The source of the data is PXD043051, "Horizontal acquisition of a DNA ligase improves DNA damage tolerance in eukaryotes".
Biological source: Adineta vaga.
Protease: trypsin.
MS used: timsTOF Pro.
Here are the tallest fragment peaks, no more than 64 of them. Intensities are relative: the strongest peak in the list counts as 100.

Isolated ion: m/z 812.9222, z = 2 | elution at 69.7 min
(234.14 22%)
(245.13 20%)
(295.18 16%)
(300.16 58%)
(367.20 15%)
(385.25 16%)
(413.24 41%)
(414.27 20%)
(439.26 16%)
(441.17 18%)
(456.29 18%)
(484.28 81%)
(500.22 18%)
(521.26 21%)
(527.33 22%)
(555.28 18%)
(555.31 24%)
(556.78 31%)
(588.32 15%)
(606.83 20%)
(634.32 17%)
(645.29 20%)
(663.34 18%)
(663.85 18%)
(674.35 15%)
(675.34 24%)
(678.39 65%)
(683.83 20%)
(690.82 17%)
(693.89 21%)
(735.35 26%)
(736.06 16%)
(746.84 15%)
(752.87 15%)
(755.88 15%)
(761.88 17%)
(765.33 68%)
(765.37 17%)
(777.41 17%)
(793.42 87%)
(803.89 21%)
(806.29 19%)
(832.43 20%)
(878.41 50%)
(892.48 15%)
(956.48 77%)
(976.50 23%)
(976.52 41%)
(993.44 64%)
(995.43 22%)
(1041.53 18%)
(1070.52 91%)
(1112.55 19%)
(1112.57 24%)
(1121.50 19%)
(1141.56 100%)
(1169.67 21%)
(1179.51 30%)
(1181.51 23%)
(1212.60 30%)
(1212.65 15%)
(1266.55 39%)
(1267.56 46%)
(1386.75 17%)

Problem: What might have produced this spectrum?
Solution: AVELAANYDGAVYIR
Conf.: 99%

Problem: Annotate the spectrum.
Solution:
678.39 y6+
793.42 y7+
956.48 y8+
1070.52 y9+
1141.56 y10+
1212.60 y11+
663.34 y12++
777.41 y14++
300.16 b3+
413.24 b4+
484.28 b5+
555.31 b6+
832.43 b8+
385.25 a4+
663.85 y12++ 13C

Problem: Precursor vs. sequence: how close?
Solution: Compared with the calculated m/z (812.9201), the error amounts to +2.6 ppm.

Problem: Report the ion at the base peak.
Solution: That's y10+ at m/z 1141.56, in other words the last 10 residues (ANYDGAVYIR), charge 1+.

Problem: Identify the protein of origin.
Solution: transketolase (XAT740_LOCUS20457, A0A814S290, Adineta ricciae), residues 457 to 471 (not unique: other genes encoding it, 6).